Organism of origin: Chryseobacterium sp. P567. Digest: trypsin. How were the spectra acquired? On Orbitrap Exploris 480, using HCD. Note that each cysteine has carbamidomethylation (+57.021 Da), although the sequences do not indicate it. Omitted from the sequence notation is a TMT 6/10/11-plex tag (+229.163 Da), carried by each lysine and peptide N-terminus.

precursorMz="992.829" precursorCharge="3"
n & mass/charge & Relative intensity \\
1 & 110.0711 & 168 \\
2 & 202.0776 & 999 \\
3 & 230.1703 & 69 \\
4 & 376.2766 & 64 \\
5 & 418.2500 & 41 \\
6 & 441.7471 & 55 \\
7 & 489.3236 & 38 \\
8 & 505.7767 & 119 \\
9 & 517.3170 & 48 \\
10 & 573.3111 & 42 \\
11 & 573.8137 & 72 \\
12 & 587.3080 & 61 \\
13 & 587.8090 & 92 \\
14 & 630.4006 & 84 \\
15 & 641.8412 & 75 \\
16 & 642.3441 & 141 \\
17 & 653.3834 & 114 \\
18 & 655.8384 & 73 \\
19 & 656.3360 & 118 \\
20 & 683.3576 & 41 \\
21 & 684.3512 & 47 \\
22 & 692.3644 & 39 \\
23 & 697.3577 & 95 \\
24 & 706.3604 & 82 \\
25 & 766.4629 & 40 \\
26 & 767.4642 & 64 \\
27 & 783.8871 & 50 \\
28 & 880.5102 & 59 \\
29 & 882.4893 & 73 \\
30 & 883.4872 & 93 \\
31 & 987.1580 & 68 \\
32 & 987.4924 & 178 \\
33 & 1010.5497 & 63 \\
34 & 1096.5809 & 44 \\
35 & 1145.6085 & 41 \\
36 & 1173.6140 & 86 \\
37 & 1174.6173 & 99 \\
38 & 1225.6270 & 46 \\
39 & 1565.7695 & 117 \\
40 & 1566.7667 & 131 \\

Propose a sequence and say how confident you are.
TSVLHDQYHTPQDESENINYK
Estimated confidence: 0.99

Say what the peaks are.
110.07 -> immonium H; 230.17 -> intact tag; 376.28 -> y1; 418.25 -> b2; 441.75 -> b6^2; 489.32 -> a3; 505.78 -> b7^2; 517.32 -> b3; 587.31 -> b8^2; 630.40 -> b4; 653.38 -> y3; 655.84 -> b9^2; 697.36 -> b10-H2O^2; 706.36 -> b10^2; 766.46 -> y4; 767.46 -> b5; 880.51 -> y5; 882.49 -> b6; 987.16 -> parent-NH3^3; 987.49 -> parent-NH3^3+i; 1010.55 -> b7; 1096.58 -> y7; 1145.61 -> a8; 1173.61 -> b8; 1174.62 -> b8+i; 1225.63 -> y8; 1565.77 -> y11; 1566.77 -> y11+i

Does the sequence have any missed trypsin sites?
No missed sites.

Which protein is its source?
M20/M25/M40 family metallo-hydrolase (EG352_21725, A0AAD0YW47, Chryseobacterium indologenes), residues 436 to 456; it is shared, with other genes numbering 4.

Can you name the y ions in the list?
y1, y3, y4, y5, y7, y8 and y11.

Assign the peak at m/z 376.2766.
The annotation at m/z 376.2766 is y1, which stands for the last residue (K), charge 1+.